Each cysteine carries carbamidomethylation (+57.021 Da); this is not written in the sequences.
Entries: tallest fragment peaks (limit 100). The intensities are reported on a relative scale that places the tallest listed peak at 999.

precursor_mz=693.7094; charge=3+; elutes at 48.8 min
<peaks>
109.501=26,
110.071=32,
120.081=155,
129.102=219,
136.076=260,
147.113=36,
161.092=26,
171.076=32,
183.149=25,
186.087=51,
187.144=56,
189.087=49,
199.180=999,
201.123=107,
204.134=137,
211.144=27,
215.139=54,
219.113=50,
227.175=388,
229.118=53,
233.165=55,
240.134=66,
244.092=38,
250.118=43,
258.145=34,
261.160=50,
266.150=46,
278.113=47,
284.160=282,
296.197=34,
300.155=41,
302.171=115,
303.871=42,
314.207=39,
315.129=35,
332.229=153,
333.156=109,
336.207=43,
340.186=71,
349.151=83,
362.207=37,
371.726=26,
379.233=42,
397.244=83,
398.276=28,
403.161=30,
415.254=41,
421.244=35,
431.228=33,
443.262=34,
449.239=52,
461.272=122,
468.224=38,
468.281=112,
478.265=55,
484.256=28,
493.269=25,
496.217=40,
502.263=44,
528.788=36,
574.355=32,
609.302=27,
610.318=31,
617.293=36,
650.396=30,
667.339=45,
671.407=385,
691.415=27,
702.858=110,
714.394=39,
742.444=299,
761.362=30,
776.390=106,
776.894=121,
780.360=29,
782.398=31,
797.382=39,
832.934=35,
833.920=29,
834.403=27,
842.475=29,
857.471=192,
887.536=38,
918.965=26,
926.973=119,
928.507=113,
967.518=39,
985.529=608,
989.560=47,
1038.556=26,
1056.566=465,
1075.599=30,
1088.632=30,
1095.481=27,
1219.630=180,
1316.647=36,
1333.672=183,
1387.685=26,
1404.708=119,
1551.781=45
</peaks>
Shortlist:
1. LLSTLFANYAGADAPIEKGK, probability 99%
Modifications: none
Molecular formula: C95H151N23O29
Monoisotopic mass: 2078.1048 Da
Precursor mass error: +0.8 ppm
Explained intensity: 88%
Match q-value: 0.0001
Fragment matches: 120.081 immonium F, 129.102 y1-H2O, 136.076 immonium Y, 147.113 y1, 161.092 ST-CO internal, 171.076 ST-H2O internal, 183.149 PI-CO internal, 186.087 AN internal, 187.144 TL-CO internal, 189.087 ST internal, 199.180 a2, 201.123 LS internal, 204.134 y2, 211.144 PI internal, 215.139 TL internal, 219.113 FA internal, 227.175 b2, 233.165 LF-CO internal, 240.134 EK-H2O internal, 244.092 GAD internal, 250.118 NY-CO internal, 258.145 EK internal, 261.160 LF internal, 278.113 NY internal, 284.160 LST-H2O internal, 296.197 b3-H2O, 302.171 LST internal, 314.207 b3, 315.129 AGAD internal, 332.229 y3, 333.156 FAN internal, 336.207 y6(2+), 340.186 PIE internal, 349.151 ANY internal, 362.207 TLF internal, 371.726 y7(2+), 397.244 b4-H2O, 415.254 b4, 443.262 y4-H2O, 449.239 STLF internal, 461.272 y4, 468.281 PIEK internal, 493.269 y10(2+), 496.217 FANY internal, 528.788 y11(2+), 574.355 y5, 610.318 y12(2+), 667.339 y13(2+), 671.407 y6, 702.858 y14(2+), 742.444 y7, 776.390 y15(2+), 776.894 y15(2+)+i, 832.934 y16(2+), 842.475 b8-H2O, 857.471 y8, 926.973 y18(2+), 928.507 y9, 967.518 y10-H2O, 985.529 y10, 1038.556 y11-H2O, 1056.566 y11, 1219.630 y12, 1316.647 y13-NH3, 1333.672 y13, 1387.685 y14-NH3, 1404.708 y14, 1551.781 y15

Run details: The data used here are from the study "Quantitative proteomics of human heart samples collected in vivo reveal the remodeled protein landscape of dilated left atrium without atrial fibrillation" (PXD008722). Material from Homo sapiens was analysed. Sample conditions: material: right atrium biopsy; clinical group: mitral valve regurgitation; fraction: 6. The peptides come from proteins digested with trypsin. MS2 spectra: HCD, acquired on Q Exactive.